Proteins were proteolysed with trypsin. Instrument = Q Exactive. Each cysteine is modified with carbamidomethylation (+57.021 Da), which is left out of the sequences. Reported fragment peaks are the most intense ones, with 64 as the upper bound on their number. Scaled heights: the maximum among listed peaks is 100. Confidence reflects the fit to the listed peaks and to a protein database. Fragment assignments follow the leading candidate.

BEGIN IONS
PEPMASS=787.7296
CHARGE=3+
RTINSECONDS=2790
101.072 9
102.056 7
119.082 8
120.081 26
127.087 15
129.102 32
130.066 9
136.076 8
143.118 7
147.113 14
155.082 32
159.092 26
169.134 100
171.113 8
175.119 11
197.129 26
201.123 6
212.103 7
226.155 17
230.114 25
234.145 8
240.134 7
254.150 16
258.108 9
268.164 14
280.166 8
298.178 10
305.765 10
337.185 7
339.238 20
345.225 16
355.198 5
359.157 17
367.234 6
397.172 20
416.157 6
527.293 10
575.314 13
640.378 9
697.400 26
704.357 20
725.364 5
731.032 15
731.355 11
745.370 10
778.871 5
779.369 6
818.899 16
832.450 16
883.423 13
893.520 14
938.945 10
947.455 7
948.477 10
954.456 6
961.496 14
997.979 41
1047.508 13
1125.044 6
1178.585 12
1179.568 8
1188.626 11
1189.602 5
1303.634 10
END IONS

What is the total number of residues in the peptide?
Its length is 20 residues.

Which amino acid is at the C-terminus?
Arginine, symbol R.

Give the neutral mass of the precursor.
Computed: 2360.167 Da. Method: (m/z − 1.00728) × 3.

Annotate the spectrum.
997.979	y16++
159.092	Imm-W
120.081	Imm-F
704.357	y6
339.238	a4
359.157	internal TQE
254.150	internal GPV
818.899	y13++
345.225	y3
832.450	y7
731.032	y18+++
268.164	b3
961.496	y8
575.314	y5
883.423	y14++
1047.508	y17++
1188.626	y10
175.119	y1
1303.634	y11
938.945	y15-NH3++
298.178	internal PVT
745.370	y12++
101.072	Imm-Q
171.113	b2
280.166	internal PVT-H2O
143.118	a2
102.056	Imm-E
947.455	y15++
416.157	internal WDN
367.234	b4
355.198	internal GPVT

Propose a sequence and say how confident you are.
LGPVTQEFWDNLEKETEGLR
Reliability: 99%